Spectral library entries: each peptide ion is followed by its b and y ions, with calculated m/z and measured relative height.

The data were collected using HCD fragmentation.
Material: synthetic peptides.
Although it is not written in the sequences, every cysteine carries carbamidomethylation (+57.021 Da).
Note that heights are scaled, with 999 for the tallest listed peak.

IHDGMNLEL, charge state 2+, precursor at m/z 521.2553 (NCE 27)
668.2820|999 [b6]
781.3661|949 [b7]
910.4088|619 [b8]
132.1019|519 [y1]
554.2391|110 [b5]
261.1445|90 [y2]
391.1867|80 [b7²⁺]
251.1503|70 [b2]
334.6447|70 [b6²⁺]
366.1772|40 [b3]
455.7080|40 [b8²⁺]
423.1987|30 [b4]

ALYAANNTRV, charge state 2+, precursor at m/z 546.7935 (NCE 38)
745.3951|999 [y7]
674.3580|819 [y6]
908.4584|699 [y8]
603.3209|360 [y5]
185.1284|290 [b2]
348.1918|130 [b3]
489.2780|100 [y4]
118.0863|40 [y1]
274.1874|40 [y2]
375.2350|40 [y3]
419.2289|30 [b4]

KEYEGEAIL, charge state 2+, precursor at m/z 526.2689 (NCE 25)
807.3519|999 [b7]
920.4360|609 [b8]
132.1019|390 [y1]
736.3148|170 [b6]
245.1860|110 [y2]
404.1796|90 [b7²⁺]
368.6610|30 [b6²⁺]
550.2507|30 [b4]
460.7216|20 [b8²⁺]
421.2082|10 [b3]
607.2722|10 [b5]

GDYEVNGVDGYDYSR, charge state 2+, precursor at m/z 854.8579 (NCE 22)
1145.4858|999 [y10]
875.3530|809 [y7]
1031.4429|569 [y9]
465.1616|430 [b4]
564.2300|380 [b5]
1244.5542|330 [y11]
760.3260|310 [y6]
540.2413|170 [y4]
336.1190|150 [b3]
974.4214|150 [y8]
834.3629|140 [b8]
678.2729|120 [b6]
768.8337|120 [y13²⁺]
262.1510|100 [y2]
425.2143|100 [y3]
735.2944|70 [b7]
1373.5968|60 [y12]
622.7808|50 [y11²⁺]
687.3021|50 [y12²⁺]
703.3046|50 [y5]
949.3898|50 [b9]
175.1190|30 [y1]
1169.4746|30 [b11]
1284.5015|20 [b12]
1447.5648|20 [b13]
173.0557|10 [b2]
1006.4113|10 [b10]

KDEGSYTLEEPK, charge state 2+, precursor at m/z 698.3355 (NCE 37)
244.1656|999 [y2]
147.1128|200 [y1]
244.1292|110 [b2]
1023.4993|100 [y9]
1152.5419|90 [y10]
716.3825|80 [y6]
781.3363|70 [b7]
1267.5688|70 [y11]
502.2508|60 [y4]
615.3348|60 [y5]
894.4203|50 [b8]
373.1718|40 [b3]
373.2082|40 [y3]
680.2886|40 [b6]
517.2253|30 [b5]
879.4458|30 [y7]
966.4778|30 [y8]
430.1932|20 [b4]
634.2881|20 [y11²⁺]

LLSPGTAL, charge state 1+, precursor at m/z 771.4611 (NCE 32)
458.2609|999 [y5]
545.2930|290 [y6]
227.1754|70 [b2]
640.3665|50 [b7]
304.1867|40 [y3]
314.2074|40 [b3]
203.1390|30 [y2]
361.2082|20 [y4]
132.1019|10 [y1]

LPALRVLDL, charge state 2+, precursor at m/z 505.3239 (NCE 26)
448.7818|999 [y8²⁺]
799.5036|180 [y7]
896.5564|130 [y8]
439.7766|70 [b8²⁺]
211.1441|60 [b2]
247.1288|60 [y2]
728.4665|50 [y6]
763.5189|40 [b7]
132.1019|30 [y1]
650.4348|30 [b6]
878.5458|30 [b8]
282.1812|20 [b3]
325.7210|20 [b6²⁺]
382.2631|20 [b7²⁺]
615.3824|20 [y5]